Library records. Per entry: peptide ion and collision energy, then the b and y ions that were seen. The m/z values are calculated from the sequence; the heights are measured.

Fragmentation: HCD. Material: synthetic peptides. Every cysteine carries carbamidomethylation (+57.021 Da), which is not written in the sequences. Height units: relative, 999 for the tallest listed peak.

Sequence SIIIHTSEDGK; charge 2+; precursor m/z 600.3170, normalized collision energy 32
147.113	70	y(1)
201.123	809	b(2)
204.134	490	y(2)
314.207	609	b(3)
319.161	120	y(3)
387.175	360	y(7)(2+)
427.292	70	b(4)
443.717	210	y(8)(2+)
448.204	40	y(4)
500.259	350	y(9)(2+)
535.236	240	y(5)
556.801	30	y(10)(2+)
564.350	90	b(5)
636.284	589	y(6)
665.398	50	b(6)
752.430	10	b(7)
773.342	999	y(7)
881.473	20	b(8)
886.427	619	y(8)
996.500	150	b(9)
999.511	440	y(9)
1053.521	30	b(10)

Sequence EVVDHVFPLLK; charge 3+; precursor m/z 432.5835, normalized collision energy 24
147.113	80	y(1)
229.118	20	b(2)
235.670	120	y(4)(2+)
260.197	100	y(2)
373.281	50	y(3)
427.268	180	y(7)(2+)
470.334	420	y(4)
484.782	639	y(8)(2+)
534.316	999	y(9)(2+)
583.850	40	y(10)(2+)
617.402	120	y(5)
716.471	70	y(6)

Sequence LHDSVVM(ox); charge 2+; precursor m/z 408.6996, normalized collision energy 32
166.053	999	y(1)
251.150	410	b(2)
265.122	160	y(2)
366.177	180	b(3)
453.209	190	b(4)
552.278	250	b(5)
651.346	70	b(6)

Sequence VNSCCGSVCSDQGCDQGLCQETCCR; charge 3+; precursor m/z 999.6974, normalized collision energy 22
175.119	110	y(1)
335.150	350	y(2)
461.181	180	b(4)
495.180	220	y(3)
507.184	529	y(7)(2+)
592.236	240	y(9)(2+)
596.228	709	y(4)
725.271	470	y(5)
822.305	559	y(13)(2+)
853.329	350	y(6)
864.334	270	b(8)
987.364	330	y(16)(2+)
1013.360	999	y(7)
1067.379	589	y(17)(2+)
1116.913	200	y(18)(2+)
1183.465	879	y(9)
1188.940	270	y(20)(2+)
1354.482	270	b(12)
1392.487	180	y(23)(2+)

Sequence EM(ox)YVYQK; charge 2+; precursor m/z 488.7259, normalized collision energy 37
147.113	425	y(1)
275.171	375	y(2)
277.085	212	b(2)
438.235	999	y(3)
440.149	75	b(3)
537.303	350	y(4)
539.217	25	b(4)
700.366	387	y(5)

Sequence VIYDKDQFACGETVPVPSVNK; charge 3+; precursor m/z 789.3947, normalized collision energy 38
147.113	50	y(1)
213.160	190	b(2)
261.156	270	y(2)
272.658	20	y(5)(2+)
360.224	110	y(3)
447.256	90	y(4)
491.250	30	b(4)
544.309	999	y(5)
643.377	50	y(6)
734.372	30	b(6)
740.430	340	y(7)
839.499	20	y(8)
862.430	50	b(7)
940.546	20	y(9)
1009.499	20	b(8)
1080.536	10	b(9)
1126.610	10	y(11)

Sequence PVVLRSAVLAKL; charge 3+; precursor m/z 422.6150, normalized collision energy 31
132.102	699	y(1)
197.128	819	b(2)
260.197	879	y(2)
283.195	110	b(5)(2+)
296.197	160	b(3)
326.711	40	b(6)(2+)
331.234	300	y(3)
362.229	589	b(7)(2+)
409.281	30	b(4)
411.763	789	b(8)(2+)
429.282	100	y(8)(2+)
444.318	130	y(4)
468.305	220	b(9)(2+)
485.824	160	y(9)(2+)
503.824	40	b(10)(2+)
535.358	959	y(10)(2+)
543.386	50	y(5)
565.382	60	b(5)
584.892	709	y(11)(2+)
652.414	50	b(6)
723.451	350	b(7)
822.520	999	b(8)
935.604	569	b(9)
1006.641	300	b(10)

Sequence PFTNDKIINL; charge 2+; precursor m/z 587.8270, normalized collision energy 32
132.102	320	y(1)
245.128	929	b(2)
246.145	849	y(2)
346.176	250	b(3)
358.221	40	y(6)(2+)
359.229	100	y(3)
408.716	180	b(7)(2+)
460.219	140	b(4)
465.258	150	b(8)(2+)
522.280	300	b(9)(2+)
575.246	420	b(5)
600.408	150	y(5)
703.341	669	b(6)
715.435	150	y(6)
816.425	889	b(7)
829.478	220	y(7)
929.509	699	b(8)
930.525	999	y(8)
1043.552	160	b(9)
1077.594	380	y(9)

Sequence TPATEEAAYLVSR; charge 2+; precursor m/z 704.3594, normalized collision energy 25
175.119	50	y(1)
199.108	320	b(2)
262.151	190	y(2)
270.145	390	b(3)
361.219	150	y(3)
371.193	230	b(4)
474.303	180	y(4)
500.235	190	b(5)
519.267	10	y(9)(2+)
569.791	20	y(10)(2+)
605.309	40	y(11)(2+)
629.278	170	b(6)
637.367	300	y(5)
653.836	999	y(12)(2+)
700.315	140	b(7)
708.404	410	y(6)
771.352	90	b(8)
779.441	430	y(7)
908.484	450	y(8)
934.415	50	b(9)
1037.526	430	y(9)
1047.499	40	b(10)
1138.574	450	y(10)
1146.568	30	b(11)
1209.611	370	y(11)
1306.664	20	y(12)